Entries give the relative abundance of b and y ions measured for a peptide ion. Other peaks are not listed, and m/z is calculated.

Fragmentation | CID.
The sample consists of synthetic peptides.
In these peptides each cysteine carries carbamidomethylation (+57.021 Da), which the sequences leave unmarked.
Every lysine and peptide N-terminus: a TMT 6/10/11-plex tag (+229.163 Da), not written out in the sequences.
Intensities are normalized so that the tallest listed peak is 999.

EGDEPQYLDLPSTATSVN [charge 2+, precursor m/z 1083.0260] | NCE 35
m/z = 420.209, int = 10, ion = y4
m/z = 491.246, int = 20, ion = y5
m/z = 531.261, int = 30, ion = b3
m/z = 592.294, int = 10, ion = y6
m/z = 660.304, int = 90, ion = b4
m/z = 757.357, int = 10, ion = b5
m/z = 776.378, int = 599, ion = y8
m/z = 885.415, int = 50, ion = b6
m/z = 889.463, int = 140, ion = y9
m/z = 1004.490, int = 180, ion = y10
m/z = 1048.479, int = 140, ion = b7
m/z = 1117.573, int = 70, ion = y11
m/z = 1161.562, int = 300, ion = b8
m/z = 1276.589, int = 200, ion = b9
m/z = 1280.637, int = 20, ion = y12
m/z = 1389.674, int = 999, ion = b10
m/z = 1505.748, int = 50, ion = y14
m/z = 1573.758, int = 20, ion = b12
m/z = 1674.806, int = 40, ion = b13
m/z = 1745.843, int = 30, ion = b14
m/z = 1846.891, int = 20, ion = b15

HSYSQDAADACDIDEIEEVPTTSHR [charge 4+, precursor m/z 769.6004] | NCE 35
m/z = 301.156, int = 20, ion = y5++
m/z = 309.166, int = 20, ion = b3++
m/z = 312.178, int = 10, ion = y2
m/z = 349.683, int = 60, ion = y6++
m/z = 352.682, int = 30, ion = b4++
m/z = 367.229, int = 60, ion = b1
m/z = 399.210, int = 30, ion = y3
m/z = 416.711, int = 80, ion = b5++
m/z = 433.218, int = 10, ion = y11+++
m/z = 454.261, int = 60, ion = b2
m/z = 463.738, int = 10, ion = y8++
m/z = 474.225, int = 490, ion = b6++
m/z = 500.258, int = 60, ion = y4
m/z = 509.255, int = 20, ion = y13+++
m/z = 509.743, int = 410, ion = b7++
m/z = 528.259, int = 20, ion = y9++
m/z = 545.262, int = 320, ion = b8++
m/z = 547.597, int = 20, ion = y14+++
m/z = 584.801, int = 30, ion = y10++
m/z = 601.305, int = 80, ion = y5
m/z = 602.775, int = 589, ion = b9++
m/z = 617.324, int = 170, ion = b3
m/z = 624.620, int = 60, ion = y16+++
m/z = 638.294, int = 270, ion = b10++
m/z = 649.323, int = 40, ion = y11++
m/z = 662.962, int = 50, ion = y17+++
m/z = 686.641, int = 90, ion = y18+++
m/z = 698.358, int = 619, ion = y6
m/z = 704.357, int = 130, ion = b4
m/z = 706.836, int = 90, ion = y12++
m/z = 710.320, int = 40, ion = y19+++
m/z = 718.309, int = 80, ion = b11++
m/z = 748.662, int = 120, ion = y20+++
m/z = 775.823, int = 40, ion = b12++
m/z = 791.348, int = 30, ion = y21+++
m/z = 797.426, int = 90, ion = y7
m/z = 820.892, int = 260, ion = y14++
m/z = 832.415, int = 160, ion = b5
m/z = 874.714, int = 20, ion = y23+++
m/z = 889.878, int = 50, ion = b14++
m/z = 900.907, int = 619, ion = y15++
m/z = 903.724, int = 20, ion = y24+++
m/z = 926.469, int = 80, ion = y8
m/z = 936.426, int = 549, ion = y16++
m/z = 947.442, int = 70, ion = b6
m/z = 954.399, int = 230, ion = b15++
m/z = 967.761, int = 20, ion = b24+++
m/z = 993.939, int = 999, ion = y17++
m/z = 1010.941, int = 150, ion = b16++
m/z = 1018.479, int = 60, ion = b7
m/z = 1029.458, int = 829, ion = y18++
m/z = 1055.512, int = 90, ion = y9
m/z = 1064.976, int = 300, ion = y19++
m/z = 1075.463, int = 130, ion = b17++
m/z = 1089.516, int = 40, ion = b8
m/z = 1122.490, int = 320, ion = y20++
m/z = 1139.984, int = 230, ion = b18++
m/z = 1168.596, int = 20, ion = y10
m/z = 1186.519, int = 20, ion = y21++
m/z = 1189.518, int = 80, ion = b19++
m/z = 1204.543, int = 30, ion = b9
m/z = 1230.035, int = 30, ion = y22++
m/z = 1275.580, int = 10, ion = b10
m/z = 1297.638, int = 10, ion = y11
m/z = 1382.608, int = 30, ion = b23++

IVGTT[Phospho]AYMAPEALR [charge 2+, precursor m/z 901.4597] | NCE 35
m/z = 343.254, int = 30, ion = b1
m/z = 359.240, int = 20, ion = y3
m/z = 442.323, int = 40, ion = b2
m/z = 475.742, int = 20, ion = y8++
m/z = 499.344, int = 10, ion = b3
m/z = 585.336, int = 50, ion = y5
m/z = 600.392, int = 20, ion = b4
m/z = 601.767, int = 10, ion = y10++
m/z = 656.373, int = 60, ion = y6
m/z = 680.802, int = 20, ion = y12++
m/z = 730.336, int = 30, ion = y13++
m/z = 781.406, int = 10, ion = b5
m/z = 787.413, int = 40, ion = y7
m/z = 852.443, int = 999, ion = b6
m/z = 950.476, int = 30, ion = y8
m/z = 1015.506, int = 50, ion = b7
m/z = 1021.514, int = 130, ion = y9
m/z = 1146.547, int = 30, ion = b8
m/z = 1217.584, int = 40, ion = b9
m/z = 1303.575, int = 10, ion = y11
m/z = 1360.597, int = 30, ion = y12
m/z = 1443.679, int = 20, ion = b11
m/z = 1459.665, int = 30, ion = y13

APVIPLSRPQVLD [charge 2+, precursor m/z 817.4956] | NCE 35
m/z = 301.207, int = 340, ion = b1
m/z = 398.260, int = 30, ion = b2
m/z = 474.256, int = 10, ion = y4
m/z = 497.328, int = 200, ion = b3
m/z = 532.345, int = 70, ion = b8++
m/z = 569.335, int = 30, ion = y10++
m/z = 571.309, int = 60, ion = y5
m/z = 610.413, int = 390, ion = b4
m/z = 618.869, int = 10, ion = y11++
m/z = 644.901, int = 100, ion = b10++
m/z = 667.396, int = 30, ion = y12++
m/z = 694.435, int = 200, ion = b11++
m/z = 707.465, int = 40, ion = b5
m/z = 727.410, int = 40, ion = y6
m/z = 750.977, int = 709, ion = b12++
m/z = 820.549, int = 20, ion = b6
m/z = 907.581, int = 30, ion = b7
m/z = 927.526, int = 20, ion = y8
m/z = 1024.579, int = 829, ion = y9
m/z = 1063.682, int = 60, ion = b8
m/z = 1137.663, int = 120, ion = y10
m/z = 1236.731, int = 30, ion = y11
m/z = 1333.784, int = 999, ion = y12

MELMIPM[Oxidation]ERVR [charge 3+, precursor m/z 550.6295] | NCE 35
m/z = 215.648, int = 200, ion = y3++
m/z = 402.213, int = 400, ion = y6++
m/z = 490.253, int = 200, ion = b2
m/z = 580.818, int = 200, ion = y9++
m/z = 603.337, int = 400, ion = b3
m/z = 688.851, int = 200, ion = b9++
m/z = 706.366, int = 200, ion = y5
m/z = 734.378, int = 999, ion = b4
m/z = 738.385, int = 200, ion = b10++
m/z = 847.462, int = 599, ion = b5

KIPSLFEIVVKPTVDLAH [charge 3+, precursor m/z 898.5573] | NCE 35
m/z = 340.198, int = 20, ion = y3
m/z = 376.701, int = 30, ion = y7++
m/z = 399.286, int = 20, ion = b3++
m/z = 442.802, int = 30, ion = b4++
m/z = 455.225, int = 30, ion = y4
m/z = 499.344, int = 40, ion = b5++
m/z = 554.293, int = 20, ion = y5
m/z = 555.329, int = 30, ion = y8++
m/z = 572.878, int = 40, ion = b6++
m/z = 587.428, int = 70, ion = b1
m/z = 604.864, int = 140, ion = y9++
m/z = 637.400, int = 380, ion = b7++
m/z = 654.398, int = 110, ion = y10++
m/z = 655.341, int = 30, ion = y6
m/z = 693.942, int = 310, ion = b8++
m/z = 700.512, int = 80, ion = b2
m/z = 710.940, int = 60, ion = y11++
m/z = 743.476, int = 330, ion = b9++
m/z = 752.394, int = 230, ion = y7
m/z = 775.461, int = 20, ion = y12++
m/z = 793.010, int = 100, ion = b10++
m/z = 797.565, int = 30, ion = b3
m/z = 848.995, int = 60, ion = y13++
m/z = 884.597, int = 20, ion = b4
m/z = 971.639, int = 999, ion = b11++
m/z = 997.681, int = 20, ion = b5
m/z = 1054.122, int = 30, ion = y17++
m/z = 1070.689, int = 30, ion = b13++
m/z = 1109.652, int = 100, ion = y8
m/z = 1120.224, int = 40, ion = b14++
m/z = 1144.749, int = 20, ion = b6
m/z = 1177.737, int = 270, ion = b15++
m/z = 1208.720, int = 90, ion = y9
m/z = 1234.279, int = 220, ion = b16++
m/z = 1269.797, int = 619, ion = b17++
m/z = 1273.792, int = 30, ion = b7
m/z = 1307.788, int = 40, ion = y10
m/z = 1386.876, int = 20, ion = b8
m/z = 1420.873, int = 10, ion = y11
m/z = 1485.944, int = 30, ion = b9
m/z = 1585.013, int = 30, ion = b10

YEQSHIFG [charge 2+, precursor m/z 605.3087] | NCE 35
m/z = 223.108, int = 10, ion = y2
m/z = 336.192, int = 20, ion = y3
m/z = 437.716, int = 999, ion = b5++
m/z = 473.251, int = 10, ion = y4
m/z = 494.258, int = 849, ion = b6++
m/z = 522.276, int = 20, ion = b2
m/z = 567.793, int = 609, ion = b7++
m/z = 650.335, int = 50, ion = b3
m/z = 737.367, int = 160, ion = b4
m/z = 874.426, int = 190, ion = b5
m/z = 987.510, int = 20, ion = b6

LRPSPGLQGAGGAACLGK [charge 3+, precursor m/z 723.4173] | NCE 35
m/z = 342.224, int = 20, ion = b4++
m/z = 343.254, int = 40, ion = b1
m/z = 353.710, int = 20, ion = y4++
m/z = 376.276, int = 160, ion = y1
m/z = 389.228, int = 20, ion = y5++
m/z = 419.261, int = 40, ion = b6++
m/z = 433.297, int = 999, ion = y2
m/z = 453.257, int = 10, ion = y7++
m/z = 475.803, int = 30, ion = b7++
m/z = 499.355, int = 80, ion = b2
m/z = 517.287, int = 10, ion = y9++
m/z = 539.832, int = 280, ion = b8++
m/z = 545.797, int = 40, ion = y10++
m/z = 546.381, int = 669, ion = y3
m/z = 568.343, int = 370, ion = b9++
m/z = 603.861, int = 390, ion = b10++
m/z = 609.827, int = 20, ion = y11++
m/z = 632.372, int = 330, ion = b11++
m/z = 660.883, int = 679, ion = b12++
m/z = 666.369, int = 70, ion = y12++
m/z = 683.440, int = 100, ion = b4
m/z = 694.880, int = 10, ion = y13++
m/z = 696.401, int = 619, ion = b13++
m/z = 706.412, int = 619, ion = y4
m/z = 731.920, int = 470, ion = b14++
m/z = 743.406, int = 110, ion = y14++
m/z = 777.449, int = 739, ion = y5
m/z = 780.493, int = 20, ion = b5
m/z = 786.922, int = 10, ion = y15++
m/z = 811.935, int = 999, ion = b15++
m/z = 835.448, int = 80, ion = y16++
m/z = 837.514, int = 60, ion = b6
m/z = 848.486, int = 190, ion = y6
m/z = 868.477, int = 569, ion = b16++
m/z = 896.988, int = 190, ion = b17++
m/z = 905.508, int = 250, ion = y7
m/z = 913.499, int = 110, ion = y17++
m/z = 950.598, int = 170, ion = b7
m/z = 962.529, int = 450, ion = y8
m/z = 1033.566, int = 70, ion = y9
m/z = 1078.657, int = 150, ion = b8
m/z = 1090.588, int = 210, ion = y10
m/z = 1135.678, int = 70, ion = b9
m/z = 1206.716, int = 110, ion = b10
m/z = 1218.646, int = 20, ion = y11
m/z = 1263.737, int = 60, ion = b11
m/z = 1320.759, int = 50, ion = b12
m/z = 1391.796, int = 60, ion = b13
m/z = 1462.833, int = 60, ion = b14
m/z = 1485.805, int = 10, ion = y14

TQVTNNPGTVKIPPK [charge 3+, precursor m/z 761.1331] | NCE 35
m/z = 331.218, int = 30, ion = b1
m/z = 376.276, int = 370, ion = y1
m/z = 459.276, int = 60, ion = b2
m/z = 473.328, int = 110, ion = y2
m/z = 520.865, int = 60, ion = y5++
m/z = 558.345, int = 60, ion = b3
m/z = 570.381, int = 679, ion = y3
m/z = 620.923, int = 30, ion = y7++
m/z = 649.434, int = 20, ion = y8++
m/z = 659.393, int = 60, ion = b4
m/z = 683.465, int = 140, ion = y4
m/z = 697.960, int = 190, ion = y9++
m/z = 773.435, int = 40, ion = b5
m/z = 799.967, int = 879, ion = b11++
m/z = 812.003, int = 20, ion = y11++
m/z = 856.509, int = 999, ion = b12++
m/z = 862.527, int = 80, ion = y12++
m/z = 887.478, int = 160, ion = b6
m/z = 905.035, int = 10, ion = b13++
m/z = 912.061, int = 40, ion = y13++
m/z = 953.562, int = 30, ion = b14++
m/z = 976.091, int = 50, ion = y14++
m/z = 984.531, int = 10, ion = b7
m/z = 1040.723, int = 50, ion = y5
m/z = 1041.553, int = 50, ion = b8
m/z = 1139.792, int = 10, ion = y6
m/z = 1142.600, int = 30, ion = b9
m/z = 1240.839, int = 10, ion = y7
m/z = 1241.669, int = 40, ion = b10
m/z = 1394.914, int = 10, ion = y9
m/z = 1712.011, int = 20, ion = b12

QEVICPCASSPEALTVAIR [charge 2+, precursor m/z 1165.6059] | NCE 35
m/z = 358.229, int = 100, ion = b1
m/z = 359.240, int = 30, ion = y3
m/z = 458.309, int = 20, ion = y4
m/z = 487.271, int = 460, ion = b2
m/z = 559.356, int = 60, ion = y5
m/z = 586.340, int = 509, ion = b3
m/z = 672.440, int = 50, ion = y6
m/z = 699.424, int = 470, ion = b4
m/z = 743.477, int = 160, ion = y7
m/z = 859.455, int = 450, ion = b5
m/z = 872.520, int = 20, ion = y8
m/z = 956.507, int = 10, ion = b6
m/z = 969.573, int = 270, ion = y9
m/z = 1056.605, int = 170, ion = y10
m/z = 1116.538, int = 90, ion = b7
m/z = 1143.637, int = 220, ion = y11
m/z = 1187.575, int = 80, ion = b8
m/z = 1214.674, int = 120, ion = y12
m/z = 1274.607, int = 100, ion = b9
m/z = 1361.639, int = 110, ion = b10
m/z = 1374.705, int = 60, ion = y13
m/z = 1471.757, int = 999, ion = y14
m/z = 1587.734, int = 70, ion = b12
m/z = 1631.788, int = 589, ion = y15
m/z = 1658.772, int = 30, ion = b13
m/z = 1744.872, int = 270, ion = y16
m/z = 1771.856, int = 40, ion = b14
m/z = 1843.940, int = 120, ion = y17
m/z = 1872.903, int = 10, ion = b15
m/z = 1971.972, int = 20, ion = b16
m/z = 1972.983, int = 90, ion = y18

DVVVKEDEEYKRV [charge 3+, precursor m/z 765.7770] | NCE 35
m/z = 345.197, int = 296, ion = b1
m/z = 397.758, int = 185, ion = y4++
m/z = 444.266, int = 185, ion = b2
m/z = 462.279, int = 222, ion = y5++
m/z = 500.334, int = 74, ion = b5++
m/z = 526.801, int = 999, ion = y6++
m/z = 543.334, int = 185, ion = b3
m/z = 564.855, int = 185, ion = b6++
m/z = 584.314, int = 407, ion = y7++
m/z = 622.369, int = 851, ion = b7++
m/z = 631.445, int = 37, ion = y3
m/z = 642.402, int = 111, ion = b4
m/z = 686.890, int = 185, ion = b8++
m/z = 751.411, int = 222, ion = b9++
m/z = 794.509, int = 148, ion = y4
m/z = 827.464, int = 185, ion = y9++
m/z = 876.998, int = 296, ion = y10++
m/z = 923.551, int = 111, ion = y5
m/z = 926.533, int = 333, ion = y11++
m/z = 976.067, int = 592, ion = y12++
m/z = 999.660, int = 37, ion = b5
m/z = 1011.572, int = 222, ion = b11++
m/z = 1052.594, int = 518, ion = y6
m/z = 1089.622, int = 74, ion = b12++
m/z = 1128.703, int = 148, ion = b6
m/z = 1167.621, int = 74, ion = y7
m/z = 1243.730, int = 666, ion = b7
m/z = 1296.663, int = 37, ion = y8
m/z = 1372.772, int = 74, ion = b8
m/z = 1501.815, int = 37, ion = b9

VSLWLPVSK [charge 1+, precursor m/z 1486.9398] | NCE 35
m/z = 416.271, int = 20, ion = b2
m/z = 463.308, int = 90, ion = y2
m/z = 529.355, int = 170, ion = b3
m/z = 562.376, int = 10, ion = y3
m/z = 659.429, int = 969, ion = y4
m/z = 715.434, int = 529, ion = b4
m/z = 772.513, int = 260, ion = y5
m/z = 828.518, int = 999, ion = b5
m/z = 925.571, int = 70, ion = b6
m/z = 958.592, int = 200, ion = y6
m/z = 1024.639, int = 250, ion = b7
m/z = 1071.676, int = 90, ion = y7
m/z = 1111.671, int = 170, ion = b8
m/z = 1158.708, int = 340, ion = y8

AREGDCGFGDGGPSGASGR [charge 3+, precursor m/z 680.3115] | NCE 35
m/z = 293.679, int = 20, ion = b3++
m/z = 301.207, int = 10, ion = b1
m/z = 316.162, int = 20, ion = y7++
m/z = 319.172, int = 10, ion = y3
m/z = 322.190, int = 10, ion = b4++
m/z = 379.703, int = 450, ion = b5++
m/z = 390.210, int = 10, ion = y4
m/z = 447.231, int = 30, ion = y5
m/z = 459.719, int = 20, ion = b6++
m/z = 488.229, int = 30, ion = b7++
m/z = 534.263, int = 20, ion = y6
m/z = 561.764, int = 70, ion = b8++
m/z = 586.351, int = 40, ion = b3
m/z = 590.274, int = 50, ion = b9++
m/z = 631.316, int = 70, ion = y7
m/z = 647.788, int = 999, ion = b10++
m/z = 688.337, int = 30, ion = y8
m/z = 704.809, int = 80, ion = b12++
m/z = 727.292, int = 20, ion = y16++
m/z = 745.359, int = 629, ion = y9
m/z = 753.336, int = 40, ion = b13++
m/z = 758.399, int = 40, ion = b5
m/z = 796.852, int = 20, ion = b14++
m/z = 825.362, int = 40, ion = b15++
m/z = 860.386, int = 60, ion = y10
m/z = 904.397, int = 20, ion = b17++
m/z = 917.407, int = 70, ion = y11
m/z = 918.430, int = 20, ion = b6
m/z = 932.908, int = 40, ion = b18++
m/z = 1121.497, int = 20, ion = y13
m/z = 1122.520, int = 10, ion = b8
m/z = 1281.528, int = 140, ion = y14